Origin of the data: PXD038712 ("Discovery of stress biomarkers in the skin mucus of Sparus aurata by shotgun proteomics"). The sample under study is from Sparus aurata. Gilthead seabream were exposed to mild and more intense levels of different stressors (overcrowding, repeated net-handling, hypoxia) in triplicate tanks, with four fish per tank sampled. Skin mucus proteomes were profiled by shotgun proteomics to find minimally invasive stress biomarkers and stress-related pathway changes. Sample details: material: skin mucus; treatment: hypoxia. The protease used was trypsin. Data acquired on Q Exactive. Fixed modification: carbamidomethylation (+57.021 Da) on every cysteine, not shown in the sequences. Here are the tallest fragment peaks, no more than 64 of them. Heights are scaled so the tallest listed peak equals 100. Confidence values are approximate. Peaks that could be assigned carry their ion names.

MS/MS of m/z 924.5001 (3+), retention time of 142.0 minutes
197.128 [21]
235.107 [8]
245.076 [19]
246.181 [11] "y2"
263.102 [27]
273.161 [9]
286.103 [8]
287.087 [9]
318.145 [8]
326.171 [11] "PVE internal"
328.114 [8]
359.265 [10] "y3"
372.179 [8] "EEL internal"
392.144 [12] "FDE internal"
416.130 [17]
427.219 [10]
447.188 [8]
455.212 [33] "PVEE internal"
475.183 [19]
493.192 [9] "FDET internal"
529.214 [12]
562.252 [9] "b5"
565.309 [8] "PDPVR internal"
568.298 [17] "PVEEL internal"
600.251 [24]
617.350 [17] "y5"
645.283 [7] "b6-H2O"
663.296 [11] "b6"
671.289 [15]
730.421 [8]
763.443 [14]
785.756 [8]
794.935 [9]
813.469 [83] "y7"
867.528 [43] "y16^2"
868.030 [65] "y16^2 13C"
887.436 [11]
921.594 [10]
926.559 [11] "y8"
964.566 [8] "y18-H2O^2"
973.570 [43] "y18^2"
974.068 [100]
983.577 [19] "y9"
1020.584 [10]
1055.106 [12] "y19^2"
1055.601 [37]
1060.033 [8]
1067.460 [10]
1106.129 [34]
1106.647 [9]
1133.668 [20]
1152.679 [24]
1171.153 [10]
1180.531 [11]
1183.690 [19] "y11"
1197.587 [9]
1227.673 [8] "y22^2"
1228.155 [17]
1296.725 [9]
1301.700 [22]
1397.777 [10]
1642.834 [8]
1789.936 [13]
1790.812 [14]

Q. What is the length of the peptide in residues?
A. Number of residues: 25.

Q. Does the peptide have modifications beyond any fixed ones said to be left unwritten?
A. No, nothing to report.

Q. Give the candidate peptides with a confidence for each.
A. AVFDETYPDPVRVVSIGIPVEELVK, firm, 99%

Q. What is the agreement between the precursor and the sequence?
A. The theoretical value, m/z 924.5004, yields a relative error of -0.3 ppm.

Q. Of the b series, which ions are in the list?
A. b5 and b6.